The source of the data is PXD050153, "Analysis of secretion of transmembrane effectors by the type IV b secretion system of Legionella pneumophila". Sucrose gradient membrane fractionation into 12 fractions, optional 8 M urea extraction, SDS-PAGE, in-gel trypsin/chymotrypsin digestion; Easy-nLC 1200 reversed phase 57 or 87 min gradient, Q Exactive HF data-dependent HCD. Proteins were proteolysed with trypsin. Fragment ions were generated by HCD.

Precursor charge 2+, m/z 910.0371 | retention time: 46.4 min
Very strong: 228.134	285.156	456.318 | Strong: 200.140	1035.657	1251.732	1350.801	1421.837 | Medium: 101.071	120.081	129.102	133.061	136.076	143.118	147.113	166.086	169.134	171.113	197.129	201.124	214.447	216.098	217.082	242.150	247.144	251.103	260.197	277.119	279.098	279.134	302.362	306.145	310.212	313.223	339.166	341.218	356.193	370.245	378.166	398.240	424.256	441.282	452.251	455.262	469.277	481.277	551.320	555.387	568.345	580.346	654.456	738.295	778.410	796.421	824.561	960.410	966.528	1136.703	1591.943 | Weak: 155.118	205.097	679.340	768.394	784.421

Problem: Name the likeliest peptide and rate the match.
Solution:
1) NIGIAVDTPNGLVVPVIK	0.99

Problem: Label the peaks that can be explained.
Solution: y4 (456.318); b3 (285.156); b2 (228.134); a2 (200.140); y10 (1035.657); y12 (1251.732); y14 (1421.837); y13 (1350.801); b4 (398.240); y11 (1136.703); internal-GIA (242.150); internal-VP (197.129); y5 (555.387); b5 (469.277); internal-VP-CO (169.134); y1-H2O (129.102); b5-NH3 (452.251); y2 (260.197); internal-IG (171.113); a4 (370.245); y1 (147.113); b6 (568.345); internal-PNGLVV (580.346); internal-PVI (310.212); internal-IG-CO (143.118); y16 (1591.943); a5 (441.282); y6 (654.456); internal-PNGLV (481.277); y8 (824.561); b6-NH3 (551.320); internal-DT (217.082); internal-GIAV (341.218); b8 (784.421)

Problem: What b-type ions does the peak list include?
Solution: b2, b3, b4, b5, b6 and b8.

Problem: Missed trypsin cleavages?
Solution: It has none.

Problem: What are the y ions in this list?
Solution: y1, y2, y4, y5, y6, y8, y10, y11, y12, y13, y14 and y16.